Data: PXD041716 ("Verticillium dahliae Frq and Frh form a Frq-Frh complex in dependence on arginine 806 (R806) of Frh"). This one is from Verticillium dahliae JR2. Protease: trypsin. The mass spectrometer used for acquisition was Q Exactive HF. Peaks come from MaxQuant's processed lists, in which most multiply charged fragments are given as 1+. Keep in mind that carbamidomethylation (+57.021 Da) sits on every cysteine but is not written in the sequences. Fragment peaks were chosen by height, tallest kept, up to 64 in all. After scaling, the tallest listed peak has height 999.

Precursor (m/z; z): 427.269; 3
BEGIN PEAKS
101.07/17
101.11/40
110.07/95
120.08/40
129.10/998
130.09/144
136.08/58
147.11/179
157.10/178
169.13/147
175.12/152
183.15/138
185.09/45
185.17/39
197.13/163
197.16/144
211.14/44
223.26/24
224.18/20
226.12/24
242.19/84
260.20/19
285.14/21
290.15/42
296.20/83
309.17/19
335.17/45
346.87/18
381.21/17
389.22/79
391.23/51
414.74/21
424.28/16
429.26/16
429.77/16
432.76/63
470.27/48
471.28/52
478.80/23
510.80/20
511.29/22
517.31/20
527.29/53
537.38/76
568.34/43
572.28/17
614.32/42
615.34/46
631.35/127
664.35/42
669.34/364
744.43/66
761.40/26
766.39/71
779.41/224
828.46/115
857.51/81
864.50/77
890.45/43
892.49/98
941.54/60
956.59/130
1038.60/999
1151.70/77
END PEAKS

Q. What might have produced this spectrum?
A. KIPLGRPGNSLK, high, 90%

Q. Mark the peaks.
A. {"y1": 147.11, "y2": 260.20, "y6": 615.34, "y8": 828.46, "y8++": 414.74, "y9": 941.54, "y9++": 471.28, "y10": 1038.60, "y10+++": 346.87, "y11": 1151.70, "b2": 242.19, "b10++": 510.80, "y1-H2O": 129.10, "y1-NH3": 130.09, "y10-NH3++": 511.29, "b2-H2O": 224.18, "a1": 101.11}